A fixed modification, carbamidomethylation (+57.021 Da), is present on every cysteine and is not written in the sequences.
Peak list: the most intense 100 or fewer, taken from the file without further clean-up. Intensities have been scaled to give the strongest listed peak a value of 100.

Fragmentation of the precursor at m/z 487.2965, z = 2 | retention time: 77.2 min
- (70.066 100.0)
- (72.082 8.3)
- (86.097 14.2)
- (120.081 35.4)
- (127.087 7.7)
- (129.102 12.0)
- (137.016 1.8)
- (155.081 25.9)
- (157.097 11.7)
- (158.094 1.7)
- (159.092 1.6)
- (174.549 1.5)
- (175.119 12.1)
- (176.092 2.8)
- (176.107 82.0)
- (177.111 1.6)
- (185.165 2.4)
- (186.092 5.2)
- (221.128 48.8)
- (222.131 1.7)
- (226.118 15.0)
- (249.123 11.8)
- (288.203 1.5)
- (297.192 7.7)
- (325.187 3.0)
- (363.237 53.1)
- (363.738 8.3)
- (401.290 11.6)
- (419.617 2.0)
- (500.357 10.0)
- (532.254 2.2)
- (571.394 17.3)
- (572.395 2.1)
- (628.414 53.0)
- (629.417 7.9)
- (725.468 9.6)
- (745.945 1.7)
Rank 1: FTPGAVLLR (firm, 99%)
Theoretical neutral mass: 972.5757 Da; Error: +2.9 ppm; Intensity explained: 77%; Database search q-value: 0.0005
Assigned peaks: 70.07: immonium P, 72.08: immonium V, 86.10: immonium L/I, 120.08: immonium F, 127.09: int. PG-CO, 155.08: int. PG, 158.09: y1-NH3, 175.12: y1, 221.13: a2, 222.13: a2 isotope, 226.12: int. PGA, 249.12: b2, 288.20: y2, 325.19: int. PGAV, 363.24: y7++, 363.74: y7++ isotope, 401.29: y3, 500.36: y4, 571.39: y5, 572.40: y5 isotope, 628.41: y6, 629.42: y6 isotope, 725.47: y7

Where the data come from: This sample is of Rattus norvegicus origin. Digestion protease: trypsin. The measurements were made on Q Exactive Plus.